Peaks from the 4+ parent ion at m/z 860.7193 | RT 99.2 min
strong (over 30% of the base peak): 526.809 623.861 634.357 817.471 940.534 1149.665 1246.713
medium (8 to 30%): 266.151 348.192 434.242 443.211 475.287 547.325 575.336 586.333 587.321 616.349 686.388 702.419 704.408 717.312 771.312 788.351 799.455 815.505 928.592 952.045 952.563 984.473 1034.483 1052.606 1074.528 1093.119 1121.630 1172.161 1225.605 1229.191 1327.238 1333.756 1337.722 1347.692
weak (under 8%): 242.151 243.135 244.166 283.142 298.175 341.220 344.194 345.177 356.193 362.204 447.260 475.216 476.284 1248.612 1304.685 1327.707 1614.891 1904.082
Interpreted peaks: {"y3 +QSK": 362.204, "y4 +L": 475.287, "y6 +NL": 702.419, "y7 +L": 815.505, "y8 +L": 928.592, "y17(2+)": 952.045, "y20(2+) +PGQ": 1093.119, "y21(2+) +G": 1121.630, "y22(2+) +T": 1172.161, "b7": 717.312, "b8 +A": 788.351, "b10 +PV": 984.473, "y3-H2O": 344.194, "y3-NH3": 345.177, "b8-NH3": 771.312, "b26-NH3(2+)": 1304.685, "int. PGQ": 283.142, "int. LLN": 341.220}
Proposed peptide: SQSNSNVAPVITGPGQPLNHSELAILLNLLQSK [0.90]
PTMs: none
Formula: C150H251N43O49
Calculated mass: 3438.8471 Da
Precursor mass error: +0.3 ppm
Intensity explained: 23%
From protein: Cyclin-dependent kinase 13 (Cdk13, Q69ZA1)
Location: 1070-1102
Order not fixed by the main ion series: S1-V7, P9-V10, P14-Q16, P17-I25, N28-L29, Q31-K33

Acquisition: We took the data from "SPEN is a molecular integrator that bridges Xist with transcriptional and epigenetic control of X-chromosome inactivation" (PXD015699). The sample was prepared from Mus musculus. Recorded for this sample: material: nuclear extract; extract: GFP-trap immunoprecipitate. Enzyme used for proteolysis: trypsin. These are HCD spectra acquired on Q Exactive HF-X.